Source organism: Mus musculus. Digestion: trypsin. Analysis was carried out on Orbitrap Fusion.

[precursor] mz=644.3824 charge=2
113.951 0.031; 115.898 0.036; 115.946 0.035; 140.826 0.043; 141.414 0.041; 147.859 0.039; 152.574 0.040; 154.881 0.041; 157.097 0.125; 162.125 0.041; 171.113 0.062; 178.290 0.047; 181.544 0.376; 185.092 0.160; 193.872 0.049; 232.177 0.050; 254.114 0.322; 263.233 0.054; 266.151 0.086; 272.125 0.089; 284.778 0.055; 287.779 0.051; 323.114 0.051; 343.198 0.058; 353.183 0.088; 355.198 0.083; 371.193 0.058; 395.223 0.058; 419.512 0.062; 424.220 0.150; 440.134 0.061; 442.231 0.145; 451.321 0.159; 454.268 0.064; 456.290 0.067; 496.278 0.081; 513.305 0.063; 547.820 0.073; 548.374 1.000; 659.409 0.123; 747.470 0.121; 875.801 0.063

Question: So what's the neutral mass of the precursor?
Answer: Mass (neutral) 1286.750 Da, computed as (m/z − 1.00728) × 2.

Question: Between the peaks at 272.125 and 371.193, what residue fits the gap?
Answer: Gap of 99.068 observed, consistent with residue mass 99.068 for valine (V).

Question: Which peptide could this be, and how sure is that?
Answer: SPSVAVAQPK[TMTpro]
ID confidence: 99%

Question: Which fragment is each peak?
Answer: a2 (157.10) | internal VA (171.11) | b2 (185.09) | b3-H2O (254.11) | b3 (272.13) | a4 (343.20) | b4-H2O (353.18) | internal PSVA (355.20) | b4 (371.19) | b5-H2O (424.22) | b5 (442.23) | y1 (451.32) | internal PSVAV (454.27) | y2 (548.37) | y3-NH3 (659.41) | y4 (747.47)

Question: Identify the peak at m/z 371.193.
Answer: m/z 371.193 represents b4, namely the first 4 residues (SPSV), charge 1+.